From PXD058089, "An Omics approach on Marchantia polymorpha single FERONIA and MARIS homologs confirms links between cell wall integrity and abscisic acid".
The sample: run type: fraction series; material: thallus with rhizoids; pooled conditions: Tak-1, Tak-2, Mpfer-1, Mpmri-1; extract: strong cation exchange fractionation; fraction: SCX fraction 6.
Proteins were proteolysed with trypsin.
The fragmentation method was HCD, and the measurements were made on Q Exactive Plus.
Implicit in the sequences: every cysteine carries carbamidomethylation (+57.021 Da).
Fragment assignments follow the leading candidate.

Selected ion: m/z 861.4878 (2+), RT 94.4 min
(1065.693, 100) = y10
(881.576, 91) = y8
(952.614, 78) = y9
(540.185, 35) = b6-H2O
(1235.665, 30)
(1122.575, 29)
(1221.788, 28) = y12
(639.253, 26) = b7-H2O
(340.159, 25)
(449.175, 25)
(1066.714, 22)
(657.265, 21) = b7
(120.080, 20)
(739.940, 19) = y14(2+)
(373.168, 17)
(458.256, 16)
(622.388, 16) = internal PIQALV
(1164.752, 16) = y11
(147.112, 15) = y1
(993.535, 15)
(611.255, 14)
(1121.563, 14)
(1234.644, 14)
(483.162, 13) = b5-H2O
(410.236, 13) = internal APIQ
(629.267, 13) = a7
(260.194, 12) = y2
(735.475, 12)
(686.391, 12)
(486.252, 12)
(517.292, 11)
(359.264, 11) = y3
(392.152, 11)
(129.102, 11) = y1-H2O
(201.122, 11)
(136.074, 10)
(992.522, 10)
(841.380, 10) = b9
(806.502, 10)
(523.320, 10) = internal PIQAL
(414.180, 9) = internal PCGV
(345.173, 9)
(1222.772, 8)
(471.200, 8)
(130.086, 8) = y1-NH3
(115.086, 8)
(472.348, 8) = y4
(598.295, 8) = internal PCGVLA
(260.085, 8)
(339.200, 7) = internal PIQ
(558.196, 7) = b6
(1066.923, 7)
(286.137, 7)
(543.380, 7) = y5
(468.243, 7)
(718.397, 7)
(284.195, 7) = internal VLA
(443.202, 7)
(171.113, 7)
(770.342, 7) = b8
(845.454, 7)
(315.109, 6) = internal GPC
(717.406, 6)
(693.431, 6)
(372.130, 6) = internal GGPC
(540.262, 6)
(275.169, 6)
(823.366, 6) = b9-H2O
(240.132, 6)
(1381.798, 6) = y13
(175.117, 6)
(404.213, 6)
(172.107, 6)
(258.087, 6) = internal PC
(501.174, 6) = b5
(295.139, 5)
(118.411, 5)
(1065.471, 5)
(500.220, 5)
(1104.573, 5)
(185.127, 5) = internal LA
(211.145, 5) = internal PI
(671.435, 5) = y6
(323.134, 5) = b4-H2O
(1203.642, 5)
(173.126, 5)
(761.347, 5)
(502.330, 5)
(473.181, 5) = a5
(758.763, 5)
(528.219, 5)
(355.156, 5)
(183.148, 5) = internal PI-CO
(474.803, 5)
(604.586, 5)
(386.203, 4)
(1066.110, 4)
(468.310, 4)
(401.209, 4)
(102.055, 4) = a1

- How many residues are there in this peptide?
  Peptide length = 17 residues.

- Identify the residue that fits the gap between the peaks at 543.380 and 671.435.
  The observed gap, 128.055, agrees with the residue mass of glutamine (Q), 128.059.

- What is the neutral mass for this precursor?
  Neutral mass: 1720.961 Da; formula: (m/z − 1.00728) × 2.

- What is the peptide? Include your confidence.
  * EGGPCGVLAPIQALVLK - 99%
Probable co-eluting peptide: LSDGLLEFQSLLEQK, 2+, precursor 860.46. Ions: b2 201.122, y2 275.169, b4 373.168, y3 404.213, b5 486.252, y4 517.292, y6 717.406